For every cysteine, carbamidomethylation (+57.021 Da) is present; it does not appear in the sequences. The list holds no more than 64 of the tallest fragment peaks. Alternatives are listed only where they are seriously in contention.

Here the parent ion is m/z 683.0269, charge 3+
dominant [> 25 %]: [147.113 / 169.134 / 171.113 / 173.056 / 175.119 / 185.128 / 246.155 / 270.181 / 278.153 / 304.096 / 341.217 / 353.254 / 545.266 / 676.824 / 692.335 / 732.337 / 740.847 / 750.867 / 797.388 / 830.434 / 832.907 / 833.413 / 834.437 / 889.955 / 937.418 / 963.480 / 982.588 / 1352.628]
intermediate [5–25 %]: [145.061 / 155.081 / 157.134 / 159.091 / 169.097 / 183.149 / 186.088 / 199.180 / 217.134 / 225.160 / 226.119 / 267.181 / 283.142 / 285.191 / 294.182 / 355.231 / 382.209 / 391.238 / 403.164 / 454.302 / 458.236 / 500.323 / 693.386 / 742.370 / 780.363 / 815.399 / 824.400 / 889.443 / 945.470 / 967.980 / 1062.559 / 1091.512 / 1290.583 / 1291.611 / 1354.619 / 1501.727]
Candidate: IGVLALQGGFFEHEASLMK - 99%
Mods: none
Cleavages seen: 11 of 18
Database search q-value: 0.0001
Stretches of unproven order: I1-G2, G8-F10, F11-E12, H13-S16
Assignments: 147.11 is y1, 278.15 is y2, 391.24 is y3, 815.40 is y7, 1091.51 is y9, 1352.63 is y12, 676.82 is y12(2+), 740.85 is y13(2+), 797.39 is y14(2+), 832.91 is y15(2+), 889.44 is y16(2+), 171.11 is b2, 270.18 is b3, 454.30 is b5, 732.34 is y13-NH3(2+), 824.40 is y15-NH3(2+), 341.22 is int GVLA, 833.41 is y15(2+) iso1

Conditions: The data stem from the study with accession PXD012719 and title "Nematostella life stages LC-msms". Sample: Nematostella vectensis. The digest was prepared with trypsin. Instrument: Q Exactive (fragmentation by HCD).